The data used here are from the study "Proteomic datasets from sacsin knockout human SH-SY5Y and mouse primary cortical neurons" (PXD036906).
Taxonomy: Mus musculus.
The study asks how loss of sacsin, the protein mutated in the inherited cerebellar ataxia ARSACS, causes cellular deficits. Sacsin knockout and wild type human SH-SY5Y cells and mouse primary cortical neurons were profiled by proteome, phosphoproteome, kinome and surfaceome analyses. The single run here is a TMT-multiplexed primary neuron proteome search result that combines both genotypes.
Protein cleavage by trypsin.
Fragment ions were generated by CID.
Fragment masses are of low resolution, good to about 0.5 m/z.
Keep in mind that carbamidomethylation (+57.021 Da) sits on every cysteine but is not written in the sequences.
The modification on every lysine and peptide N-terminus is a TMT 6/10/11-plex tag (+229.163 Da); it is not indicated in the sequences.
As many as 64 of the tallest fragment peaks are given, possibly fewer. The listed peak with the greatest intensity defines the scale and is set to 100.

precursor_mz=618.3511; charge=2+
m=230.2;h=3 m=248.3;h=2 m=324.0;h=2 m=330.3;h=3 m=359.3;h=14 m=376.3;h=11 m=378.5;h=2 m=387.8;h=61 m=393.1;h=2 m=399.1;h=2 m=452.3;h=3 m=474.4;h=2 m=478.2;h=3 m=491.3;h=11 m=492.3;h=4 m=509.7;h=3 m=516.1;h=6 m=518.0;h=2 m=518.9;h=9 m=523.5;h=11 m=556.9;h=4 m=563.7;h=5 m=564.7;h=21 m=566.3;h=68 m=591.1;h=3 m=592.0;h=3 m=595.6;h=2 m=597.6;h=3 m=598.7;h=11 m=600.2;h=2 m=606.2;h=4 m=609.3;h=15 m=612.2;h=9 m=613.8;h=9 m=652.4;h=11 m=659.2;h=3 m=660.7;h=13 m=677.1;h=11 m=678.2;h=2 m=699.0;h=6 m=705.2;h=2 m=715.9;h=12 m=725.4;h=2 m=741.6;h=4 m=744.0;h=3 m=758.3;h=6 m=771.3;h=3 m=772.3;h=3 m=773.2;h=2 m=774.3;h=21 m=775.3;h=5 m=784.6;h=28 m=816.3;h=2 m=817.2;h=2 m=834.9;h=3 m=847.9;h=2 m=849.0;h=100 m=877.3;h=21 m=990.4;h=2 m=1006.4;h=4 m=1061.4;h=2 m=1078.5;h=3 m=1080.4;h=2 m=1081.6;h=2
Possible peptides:
1. YVNVGDLAR [probable, 90%]
Mass error: +0.3 ppm
Explained intensity: 11%
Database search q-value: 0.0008
Source protein: Adenylate kinase isoenzyme 6 (Ak6, Q8VCP8)
Location: 31-39
Taxon: Mus musculus
Precursor neutral mass: 1234.688 Da
Residues the ladder does not order: V2-N3, V4-D6, L7-R9
Fragment assignments:
359.3 y3
393.1 b1
606.2 b3
877.3 b6
612.2 y6-H2O
609.3 p-H2O^2+